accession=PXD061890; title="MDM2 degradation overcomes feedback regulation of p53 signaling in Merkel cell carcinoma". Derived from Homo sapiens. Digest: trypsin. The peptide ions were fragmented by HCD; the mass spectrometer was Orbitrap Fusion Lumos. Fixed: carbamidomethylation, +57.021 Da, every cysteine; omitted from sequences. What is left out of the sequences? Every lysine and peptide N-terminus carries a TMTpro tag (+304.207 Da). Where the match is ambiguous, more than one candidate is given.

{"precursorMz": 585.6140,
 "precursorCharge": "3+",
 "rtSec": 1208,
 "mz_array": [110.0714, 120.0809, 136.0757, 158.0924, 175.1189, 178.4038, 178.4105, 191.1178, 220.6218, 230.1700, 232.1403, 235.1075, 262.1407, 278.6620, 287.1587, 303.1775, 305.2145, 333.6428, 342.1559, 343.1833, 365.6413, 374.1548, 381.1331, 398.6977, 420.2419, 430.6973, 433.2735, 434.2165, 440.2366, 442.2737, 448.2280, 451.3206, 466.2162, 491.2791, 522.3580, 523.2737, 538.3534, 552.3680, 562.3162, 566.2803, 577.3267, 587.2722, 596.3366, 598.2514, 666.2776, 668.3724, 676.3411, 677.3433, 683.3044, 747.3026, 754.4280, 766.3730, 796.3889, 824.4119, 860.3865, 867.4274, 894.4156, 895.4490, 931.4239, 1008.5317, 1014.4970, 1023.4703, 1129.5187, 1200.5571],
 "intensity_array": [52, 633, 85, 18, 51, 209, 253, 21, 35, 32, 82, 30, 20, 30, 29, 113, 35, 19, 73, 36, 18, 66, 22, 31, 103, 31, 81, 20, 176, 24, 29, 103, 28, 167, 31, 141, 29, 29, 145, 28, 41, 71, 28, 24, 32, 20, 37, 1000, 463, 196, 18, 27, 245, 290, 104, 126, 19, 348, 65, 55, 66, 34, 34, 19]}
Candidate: DAADFAICM(+15.99)HAGR, near certain, 99%
Precursor error: +0.1 ppm
Source protein: E3 SUMO-protein ligase ZNF451 (ZNF451, Q9Y4E5)
Stretches of unproven order: none
Peaks accounted for: 677.3433 is b4, 120.0809 is F immonium, 683.3044 is y6-64, 895.4490 is b6, 824.4119 is b5, 796.3889 is y7-64, 747.3026 is y6, 440.2366 is y4, 491.2791 is b2, 562.3162 is b3, 523.2737 is y5-64, 867.4274 is y8-64, 303.1775 is y3, 860.3865 is y7, 420.2419 is b1, 232.1403 is y2, 342.1559 is y6-64^2, 587.2722 is y5, 1014.4970 is y9-64, 374.1548 is y6^2, 931.4239 is y8, 1008.5317 is b7, 110.0714 is H immonium, 175.1189 is y1, 305.2145 is intact tag, 220.6218 is y4^2, 1129.5187 is y10-64, 430.6973 is y7^2, 398.6977 is y7-64^2, 466.2162 is y8^2, 434.2165 is y8-64^2, 1200.5571 is y11-64, 365.6413 is y6-17^2, 158.0924 is y1-17